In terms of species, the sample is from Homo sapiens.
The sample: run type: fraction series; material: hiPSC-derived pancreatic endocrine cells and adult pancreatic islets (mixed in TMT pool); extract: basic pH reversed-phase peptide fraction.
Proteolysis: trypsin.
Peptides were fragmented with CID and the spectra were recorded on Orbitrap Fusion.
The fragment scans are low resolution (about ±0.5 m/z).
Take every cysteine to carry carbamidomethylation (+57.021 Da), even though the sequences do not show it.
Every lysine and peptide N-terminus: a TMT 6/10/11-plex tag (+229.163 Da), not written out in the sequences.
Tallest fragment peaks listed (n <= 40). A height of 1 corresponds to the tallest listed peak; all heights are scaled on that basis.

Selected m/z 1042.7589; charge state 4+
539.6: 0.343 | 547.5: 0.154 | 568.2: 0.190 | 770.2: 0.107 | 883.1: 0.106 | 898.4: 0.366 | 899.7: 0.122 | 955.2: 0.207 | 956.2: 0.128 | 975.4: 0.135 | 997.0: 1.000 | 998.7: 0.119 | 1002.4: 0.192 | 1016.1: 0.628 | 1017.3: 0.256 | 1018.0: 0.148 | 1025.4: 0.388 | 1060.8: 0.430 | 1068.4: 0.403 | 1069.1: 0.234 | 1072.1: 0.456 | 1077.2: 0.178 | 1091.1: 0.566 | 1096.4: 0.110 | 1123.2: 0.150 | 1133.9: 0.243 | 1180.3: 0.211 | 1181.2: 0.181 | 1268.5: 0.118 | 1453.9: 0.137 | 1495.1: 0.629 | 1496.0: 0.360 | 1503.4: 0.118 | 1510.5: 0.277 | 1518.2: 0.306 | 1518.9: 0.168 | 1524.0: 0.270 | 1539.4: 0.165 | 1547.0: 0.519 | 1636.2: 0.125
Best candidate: no reliable match